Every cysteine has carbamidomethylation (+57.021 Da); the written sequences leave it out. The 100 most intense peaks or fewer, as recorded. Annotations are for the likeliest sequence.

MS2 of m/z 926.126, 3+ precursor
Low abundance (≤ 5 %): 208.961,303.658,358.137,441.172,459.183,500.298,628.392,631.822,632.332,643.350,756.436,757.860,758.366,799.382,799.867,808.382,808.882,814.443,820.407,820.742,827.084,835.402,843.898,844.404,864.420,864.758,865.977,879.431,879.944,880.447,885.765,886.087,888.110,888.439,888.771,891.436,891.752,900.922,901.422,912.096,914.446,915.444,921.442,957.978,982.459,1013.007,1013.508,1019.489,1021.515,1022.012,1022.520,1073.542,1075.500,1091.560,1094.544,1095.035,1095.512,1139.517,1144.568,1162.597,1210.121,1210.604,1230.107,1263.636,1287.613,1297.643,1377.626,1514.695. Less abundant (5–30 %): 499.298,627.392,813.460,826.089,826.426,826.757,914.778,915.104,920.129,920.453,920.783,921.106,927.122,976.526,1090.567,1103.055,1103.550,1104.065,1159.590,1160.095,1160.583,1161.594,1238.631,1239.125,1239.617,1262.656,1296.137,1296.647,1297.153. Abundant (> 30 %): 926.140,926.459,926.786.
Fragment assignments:
499.298,y(4)
627.392,y(5) +K
756.436,y(6) +E
813.460,y(7) +G
976.526,y(8) +Y
1090.567,y(9) +N
1161.594,y(10) +A
1262.656,y(11) +T
631.822,y(11)^2
879.431,y(16)^2
1021.515,y(18)^2 +QR
1103.055,y(19)^2 +Y
1159.590,y(20)^2 +I
1210.121,y(21)^2 +T
1238.631,y(22)^2 +G
826.089,y(22)^3
1296.137,y(23)^2 +D
888.110,y(24)^3 +A
358.137,b(4)
459.183,b(5) +T
1019.489,b(9)
1263.636,b(11) +PF
1377.626,b(13) +GG
1514.695,b(14) +H
757.860,b(14)^2
808.382,b(15)^2 +T
843.898,b(16)^2 +A
900.922,b(17)^2 +N
982.459,b(18)^2 +Y
1075.500,b(20)^2 +GE
1139.517,b(21)^2 +K
1073.542,y(9)-NH3
1144.568,y(10)-NH3
1013.007,y(18)-NH3^2
1094.544,y(19)-NH3^2
1230.107,y(22)-NH3^2
1287.613,y(23)-NH3^2
441.172,b(5)-H2O
799.382,b(15)-H2O^2
799.867,b(15)-NH3^2
835.402,b(16)-NH3^2
920.129,precursor-H2O^3
920.453,precursor-NH3^3
500.298,y(4) M+1
628.392,y(5) M+1
758.366,b(14)^2 M+1
808.882,b(15)^2 M+1
826.426,y(22)^3 M+1
826.757,y(22)^3 M+2
827.084,y(22)^3 M+3
844.404,b(16)^2 M+1
888.439,y(24)^3 M+1
888.771,y(24)^3 M+2
901.422,b(17)^2 M+1
920.783,precursor-NH3^3 M+1
1013.508,y(18)-NH3^2 M+1
1103.550,y(19)^2 M+1
1160.095,y(20)^2 M+1
1162.597,y(10) M+1
1239.125,y(22)^2 M+1
1239.617,y(22)^2 M+2
1296.647,y(23)^2 M+1
1297.153,y(23)^2 M+2
Candidate: NADGTIYQRPFGGHTANYGEKPVQR (confidence 0.99)
Calculated monoisotopic mass: 2775.3477 Da
Bond coverage: 18 of 24
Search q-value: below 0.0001
Measured neutral mass: 2775.356 Da
Order taken from the database: Q8-R9, P10-F11, P22-R25

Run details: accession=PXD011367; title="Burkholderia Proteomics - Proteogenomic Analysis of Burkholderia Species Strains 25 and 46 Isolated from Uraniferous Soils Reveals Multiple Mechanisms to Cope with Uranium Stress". Material from Burkholderia sp. H5.7(2011) was analysed. The sample: strain: SRS-46; genome: SAMN08567954; material: cells; treatment: uranyl nitrate; dose: 1000 µM uranium; time: 1 day; medium: 4 M medium with 0.04% yeast extract. The digesting enzyme was trypsin. Spectrometer: Q Exactive.